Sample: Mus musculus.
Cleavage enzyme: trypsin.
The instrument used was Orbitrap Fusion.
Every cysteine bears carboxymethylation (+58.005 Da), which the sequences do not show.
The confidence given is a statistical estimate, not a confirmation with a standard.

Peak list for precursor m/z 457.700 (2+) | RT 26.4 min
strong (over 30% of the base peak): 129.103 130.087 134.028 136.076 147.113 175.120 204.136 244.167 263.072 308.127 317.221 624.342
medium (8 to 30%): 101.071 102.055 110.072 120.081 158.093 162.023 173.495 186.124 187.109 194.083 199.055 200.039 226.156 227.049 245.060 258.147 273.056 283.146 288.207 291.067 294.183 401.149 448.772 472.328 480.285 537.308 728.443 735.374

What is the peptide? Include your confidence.
#1 CESGYIGK (prob. 99%)

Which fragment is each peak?
immonium E = 102.055; y1-H2O = 129.103; y1-NH3 = 130.087; a1 = 134.028; immonium Y = 136.076; y1 = 147.113; y2-H2O = 186.124; y2-NH3 = 187.109; y2 = 204.136; a2 = 263.072; b2-H2O = 273.056; b2 = 291.067; internal SGY = 308.127; y3 = 317.221; y4 = 480.285; y5 = 537.308; y6 = 624.342; y7-H2O = 735.374